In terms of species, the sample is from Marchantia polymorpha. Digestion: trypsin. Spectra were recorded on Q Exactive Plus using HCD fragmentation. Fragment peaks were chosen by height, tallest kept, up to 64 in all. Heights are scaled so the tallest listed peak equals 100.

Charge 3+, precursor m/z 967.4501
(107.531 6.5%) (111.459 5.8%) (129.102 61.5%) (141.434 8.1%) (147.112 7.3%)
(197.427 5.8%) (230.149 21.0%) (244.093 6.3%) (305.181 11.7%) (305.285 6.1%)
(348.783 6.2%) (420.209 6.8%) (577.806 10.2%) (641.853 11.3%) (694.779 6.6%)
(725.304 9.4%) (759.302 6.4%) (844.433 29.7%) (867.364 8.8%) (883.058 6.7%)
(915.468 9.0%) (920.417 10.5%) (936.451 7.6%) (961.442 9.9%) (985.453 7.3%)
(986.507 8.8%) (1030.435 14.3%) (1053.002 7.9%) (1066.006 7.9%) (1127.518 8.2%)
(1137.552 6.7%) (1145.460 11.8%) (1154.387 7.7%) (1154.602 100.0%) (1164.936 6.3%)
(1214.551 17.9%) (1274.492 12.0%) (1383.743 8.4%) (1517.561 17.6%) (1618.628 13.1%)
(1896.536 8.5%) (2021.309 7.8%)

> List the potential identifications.
1. AALGC[Carbamidomethyl]HDAAYDENETKPAAAPVVEN[Deamidated]GTK | confident

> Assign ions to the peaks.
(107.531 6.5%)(n/a) (111.459 5.8%)(n/a) (129.102 61.5%)(y1-H2O) (141.434 8.1%)(n/a) (147.112 7.3%)(y1)
(197.427 5.8%)(n/a) (230.149 21.0%)(y2-H2O) (244.093 6.3%)(EN internal) (305.181 11.7%)(y3) (305.285 6.1%)(n/a)
(348.783 6.2%)(n/a) (420.209 6.8%)(y4) (577.806 10.2%)(y12^2+) (641.853 11.3%)(y13^2+) (694.779 6.6%)(b13^2+)
(725.304 9.4%)(b7) (759.302 6.4%)(b14^2+) (844.433 29.7%)(y8) (867.364 8.8%)(b9) (883.058 6.7%)(n/a)
(915.468 9.0%)(y9) (920.417 10.5%)(n/a) (936.451 7.6%)(n/a) (961.442 9.9%)(parent-H2O^3+) (985.453 7.3%)(n/a)
(986.507 8.8%)(y10) (1030.435 14.3%)(b10) (1053.002 7.9%)(y20^2+) (1066.006 7.9%)(n/a) (1127.518 8.2%)(n/a)
(1137.552 6.7%)(n/a) (1145.460 11.8%)(b11) (1154.387 7.7%)(n/a) (1154.602 100.0%)(y12) (1164.936 6.3%)(n/a)
(1214.551 17.9%)(y23^2+) (1274.492 12.0%)(b12) (1383.743 8.4%)(y14) (1517.561 17.6%)(n/a) (1618.628 13.1%)(b15)
(1896.536 8.5%)(n/a) (2021.309 7.8%)(n/a)

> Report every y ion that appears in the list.
y1, y3, y4, y8, y9, y10, y12, y13, y14, y20 and y23.

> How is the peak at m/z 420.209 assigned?
The peak at m/z 420.209 is the ion y4, which here means the last 4 residues (NGTK), charge 1+.

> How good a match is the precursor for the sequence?
Theory gives m/z 967.4504; the error is then -0.3 ppm.